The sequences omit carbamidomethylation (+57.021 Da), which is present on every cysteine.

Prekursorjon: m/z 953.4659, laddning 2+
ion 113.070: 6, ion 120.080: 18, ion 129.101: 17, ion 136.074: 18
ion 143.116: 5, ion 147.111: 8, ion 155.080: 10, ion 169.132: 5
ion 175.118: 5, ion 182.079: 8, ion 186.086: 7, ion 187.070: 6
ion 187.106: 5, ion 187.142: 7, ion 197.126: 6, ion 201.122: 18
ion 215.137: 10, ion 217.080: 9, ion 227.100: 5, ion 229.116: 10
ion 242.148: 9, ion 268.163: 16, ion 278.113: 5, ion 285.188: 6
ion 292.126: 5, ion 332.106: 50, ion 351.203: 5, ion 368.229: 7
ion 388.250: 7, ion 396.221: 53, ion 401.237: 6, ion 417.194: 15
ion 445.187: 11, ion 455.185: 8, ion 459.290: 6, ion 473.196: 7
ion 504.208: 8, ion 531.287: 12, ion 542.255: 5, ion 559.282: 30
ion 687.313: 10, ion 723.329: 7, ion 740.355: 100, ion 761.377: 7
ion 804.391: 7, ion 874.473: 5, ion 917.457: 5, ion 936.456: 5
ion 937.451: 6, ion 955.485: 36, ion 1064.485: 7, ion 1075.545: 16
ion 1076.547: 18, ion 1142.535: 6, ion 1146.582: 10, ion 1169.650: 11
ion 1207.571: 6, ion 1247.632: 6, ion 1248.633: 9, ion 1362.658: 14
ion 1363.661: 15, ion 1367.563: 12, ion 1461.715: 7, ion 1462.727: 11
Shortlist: {"TDDIVDTAGTLCNAAGALK": 0.99}
Monoisotopic mass: 1904.9150 Da | Mass error: +1.2 ppm | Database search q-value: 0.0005 | Cleavage: one end was not made by the enzyme
Peak identities: 147.11 = y1, 388.25 = y4, 459.29 = y5, 804.39 = y8, 1075.55 = y11, 1146.58 = y12, 1247.63 = y13, 1362.66 = y14, 1461.72 = y15, 217.08 = b2, 332.11 = b3, 445.19 = b4, 129.10 = y1-H2O, 417.19 = a4, 1076.55 = y11 13C, 1248.63 = y13 13C, 1363.66 = y14 13C, 1462.73 = y15 13C

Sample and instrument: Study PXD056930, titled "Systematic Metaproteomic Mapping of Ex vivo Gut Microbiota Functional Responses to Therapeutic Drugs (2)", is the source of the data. Experimental condition: organism: human gut metagenome; material: feces (ex vivo cultured gut microbiota). The digestion used trypsin. The instrument in this experiment was Orbitrap Exploris 480; ions were fragmented by HCD.